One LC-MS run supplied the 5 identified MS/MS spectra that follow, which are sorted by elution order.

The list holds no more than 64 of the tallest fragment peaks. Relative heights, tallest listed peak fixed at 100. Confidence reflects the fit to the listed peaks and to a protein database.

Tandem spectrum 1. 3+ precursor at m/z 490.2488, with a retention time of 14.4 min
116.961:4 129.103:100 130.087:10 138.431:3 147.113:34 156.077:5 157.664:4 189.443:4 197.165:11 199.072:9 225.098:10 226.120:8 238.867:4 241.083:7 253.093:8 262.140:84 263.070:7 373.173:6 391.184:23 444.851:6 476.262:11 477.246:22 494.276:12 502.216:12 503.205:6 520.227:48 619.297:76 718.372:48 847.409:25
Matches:
1. KLN(deam)HQEVVEEDK (0.95)
From protein: Pre-mRNA-splicing factor SYF2 (SYF2, O95926); Taxon: Homo sapiens; Neutral mass: 1467.725 Da
Peak assignments: y1-H2O (129.103); y1-NH3 (130.087); y1 (147.113); internal-N(deam)H-CO (225.098); internal-N(deam)H (253.093); y2 (262.140); y3-H2O (373.173); y3 (391.184); b4-H2O (476.262); b4-NH3 (477.246); b4 (494.276); y4-H2O (502.216); y4-NH3 (503.205); y4 (520.227); y5 (619.297); y6 (718.372); y7 (847.409)

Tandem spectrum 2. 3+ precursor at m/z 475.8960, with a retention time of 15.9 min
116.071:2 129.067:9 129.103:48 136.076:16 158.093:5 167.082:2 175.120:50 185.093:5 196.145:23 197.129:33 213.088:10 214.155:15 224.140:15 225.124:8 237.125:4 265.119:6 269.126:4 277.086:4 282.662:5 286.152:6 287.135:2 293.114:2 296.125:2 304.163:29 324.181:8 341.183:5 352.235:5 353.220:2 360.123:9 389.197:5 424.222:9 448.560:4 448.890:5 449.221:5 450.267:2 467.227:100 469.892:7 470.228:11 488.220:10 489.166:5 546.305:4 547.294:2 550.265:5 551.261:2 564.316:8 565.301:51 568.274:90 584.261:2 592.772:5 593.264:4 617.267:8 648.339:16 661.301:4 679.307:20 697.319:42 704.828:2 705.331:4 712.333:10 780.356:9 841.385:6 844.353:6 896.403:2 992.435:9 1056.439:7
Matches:
1. QIKPDM(ox)ETYER (0.99)
From protein: Pre-mRNA-splicing factor SYF2 (SYF2, O95926); Taxon: Homo sapiens; Neutral mass: 1424.666 Da
Peak assignments: Y immonium (136.076); y1-NH3 (158.093); y1 (175.120); internal-PD-CO (185.093); internal-PD (213.088); a2 (214.155); b2-H2O (224.140); b2-NH3 (225.124); internal-TY-CO (237.125); internal-TY (265.119); internal-M(ox)E (277.086); b5-H2O(2+) (282.662); y2-H2O (286.152); y2-NH3 (287.135); internal-YE (293.114); y2 (304.163); internal-KPD (341.183); b3-H2O (352.235); b3-NH3 (353.220); internal-PDM(ox) (360.123); y3-H2O (449.221); y3 (467.227); prec-H2O(3+) (469.892); prec-H2O(3+)+i (470.228); internal-KPDM(ox) (488.220); internal-PDM(ox)E (489.166); y4-H2O (550.265); b5-H2O (564.316); b5-NH3 (565.301); y4 (568.274); y9-NH3(2+) (584.261); y9(2+) (592.772); y5-H2O (679.307); y5 (697.319); b6-NH3 (712.333); y6-CH4SO (780.356); b7-NH3 (841.385); y6 (844.353); y8-CH4SO (992.435); y8 (1056.439)

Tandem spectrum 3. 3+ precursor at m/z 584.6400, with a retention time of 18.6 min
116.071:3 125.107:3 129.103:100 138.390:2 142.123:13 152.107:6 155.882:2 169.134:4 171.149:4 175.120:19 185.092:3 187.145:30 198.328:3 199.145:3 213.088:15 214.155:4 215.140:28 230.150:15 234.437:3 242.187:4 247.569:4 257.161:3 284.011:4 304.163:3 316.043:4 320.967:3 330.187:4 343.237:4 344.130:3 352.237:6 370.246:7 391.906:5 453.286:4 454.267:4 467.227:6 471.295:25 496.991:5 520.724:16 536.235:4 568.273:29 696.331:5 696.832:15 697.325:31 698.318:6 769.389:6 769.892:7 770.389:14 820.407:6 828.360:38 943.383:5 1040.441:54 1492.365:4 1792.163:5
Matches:
1. LTKQIKPDMETYER (0.99)
From protein: Pre-mRNA-splicing factor SYF2 (SYF2, O95926); Taxon: Homo sapiens; Neutral mass: 1750.898 Da
Peak assignments: y1 (175.120); internal-PD-CO (185.092); a2 (187.145); internal-PD (213.088); b2 (215.140); internal-TK (230.150); internal-IK (242.187); internal-KQ (257.161); y2 (304.163); b3 (343.237); internal-PDM (344.130); internal-KQI (370.246); b4-H2O (453.286); b4-NH3 (454.267); y3 (467.227); b4 (471.295); y8(2+) (520.724); y4 (568.273); y11-NH3(2+) (696.832); y5 (697.325); y12(2+) (769.389); y12(2+)+i (769.892); y6 (828.360); y7 (943.383); y8 (1040.441)

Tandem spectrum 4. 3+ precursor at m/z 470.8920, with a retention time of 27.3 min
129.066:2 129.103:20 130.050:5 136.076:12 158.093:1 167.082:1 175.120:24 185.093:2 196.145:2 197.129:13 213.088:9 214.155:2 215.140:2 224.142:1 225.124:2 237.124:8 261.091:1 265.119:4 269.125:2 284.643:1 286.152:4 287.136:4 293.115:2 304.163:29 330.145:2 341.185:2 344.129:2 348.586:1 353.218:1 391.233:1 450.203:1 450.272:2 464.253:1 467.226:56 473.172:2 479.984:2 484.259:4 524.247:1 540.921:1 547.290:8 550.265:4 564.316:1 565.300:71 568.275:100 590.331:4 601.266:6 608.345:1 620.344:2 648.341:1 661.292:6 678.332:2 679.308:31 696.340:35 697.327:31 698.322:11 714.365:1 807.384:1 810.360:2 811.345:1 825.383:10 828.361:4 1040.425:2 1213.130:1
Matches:
1. Q(deam)IKPDMETYER (0.98)
From protein: Pre-mRNA-splicing factor SYF2 (SYF2, O95926); Taxon: Homo sapiens; Neutral mass: 1409.654 Da
Peak assignments: Y immonium (136.076); y1-NH3 (158.093); y1 (175.120); internal-PD-CO (185.093); internal-PD (213.088); a2 (215.140); b2-H2O (225.124); internal-TY-CO (237.124); internal-ME (261.091); internal-TY (265.119); y4(2+) (284.643); y2-H2O (286.152); y2-NH3 (287.136); internal-YE (293.115); y2 (304.163); internal-KPD (341.185); internal-PDM (344.129); b3-H2O (353.218); y3-NH3 (450.203); b4-H2O (450.272); y3 (467.226); internal-PDME (473.172); y4-H2O (550.265); b5-H2O (565.300); y4 (568.275); y5-H2O (679.308); b6-H2O (696.340); b7-H2O (825.383); y6 (828.361)

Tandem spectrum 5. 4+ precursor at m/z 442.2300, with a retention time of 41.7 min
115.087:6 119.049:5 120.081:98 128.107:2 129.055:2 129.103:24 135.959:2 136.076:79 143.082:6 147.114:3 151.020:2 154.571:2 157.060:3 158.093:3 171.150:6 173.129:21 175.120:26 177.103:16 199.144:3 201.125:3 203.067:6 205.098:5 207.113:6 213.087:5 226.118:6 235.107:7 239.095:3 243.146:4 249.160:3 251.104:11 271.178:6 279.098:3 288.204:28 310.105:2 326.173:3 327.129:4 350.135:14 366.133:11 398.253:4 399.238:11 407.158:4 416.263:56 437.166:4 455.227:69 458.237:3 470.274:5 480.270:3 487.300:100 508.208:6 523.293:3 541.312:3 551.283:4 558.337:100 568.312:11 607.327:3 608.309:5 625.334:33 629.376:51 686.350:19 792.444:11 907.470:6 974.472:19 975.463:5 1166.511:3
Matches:
1. KNPDLGFSDYAAAQLR (0.99)
From protein: Pre-mRNA-splicing factor SYF2 (SYF2, O95926); Taxon: Homo sapiens; Neutral mass: 1764.891 Da
Peak assignments: internal-AA-CO (115.087); F immonium (120.081); Y immonium (136.076); internal-AA (143.082); y1-NH3 (158.093); y1 (175.120); internal-GF-CO (177.103); internal-SD (203.067); internal-GF (205.098); internal-FS-CO (207.113); internal-PD (213.087); b2-NH3 (226.118); internal-FS (235.107); b2 (243.146); internal-DY-CO (251.104); y2-NH3 (271.178); internal-DY (279.098); y2 (288.204); internal-PDL (326.173); internal-NPD (327.129); internal-FSD (350.135); internal-SDY (366.133); y3-H2O (398.253); y3-NH3 (399.238); internal-GFSD (407.158); y3 (416.263); internal-SDYA (437.166); b4 (455.227); y4-NH3 (470.274); y4 (487.300); y5-NH3 (541.312); b5-NH3 (551.283); y5 (558.337); b5 (568.312); b6-H2O (607.327); b6-NH3 (608.309); b6 (625.334); y6 (629.376); y7 (792.444); y8 (907.470)

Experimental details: Taxonomy: Homo sapiens. Enzyme used for proteolysis: trypsin. Fragmented using HCD.